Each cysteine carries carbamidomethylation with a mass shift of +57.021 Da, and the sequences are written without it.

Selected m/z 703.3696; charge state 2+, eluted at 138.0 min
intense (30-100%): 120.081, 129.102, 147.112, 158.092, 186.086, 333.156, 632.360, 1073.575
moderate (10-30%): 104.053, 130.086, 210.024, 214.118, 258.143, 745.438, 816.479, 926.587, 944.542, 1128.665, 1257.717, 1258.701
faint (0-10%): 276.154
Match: NAFEQALPLSTSK (confidence 99%)
PTMs: none | Formula: C62H100N16O21 | Monoisotopic mass: 1404.7249 Da | Matched intensity: 83% | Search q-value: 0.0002 | From protein: Uncharacterized protein (PP_1148, Q88NQ7) | Position in protein: 41-53
Annotated peaks:
147.112 y1
632.360 y6
745.438 y7
816.479 y8
944.542 y9
1073.575 y10
186.086 b2
333.156 b3
129.102 y1-H2O
130.086 y1-NH3
158.092 a2
120.081 imm. F

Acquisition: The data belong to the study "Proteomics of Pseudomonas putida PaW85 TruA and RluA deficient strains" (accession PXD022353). The biological source of the sample is Pseudomonas putida KT2440. Recorded for this sample: strain: PaW85 (KT2440 isogenic); material: whole cells; genotype: truA deletion; medium: M9 glucose + casamino acids; time: mid-log phase. The proteins were cleaved with trypsin. Instrument used: LTQ Orbitrap XL.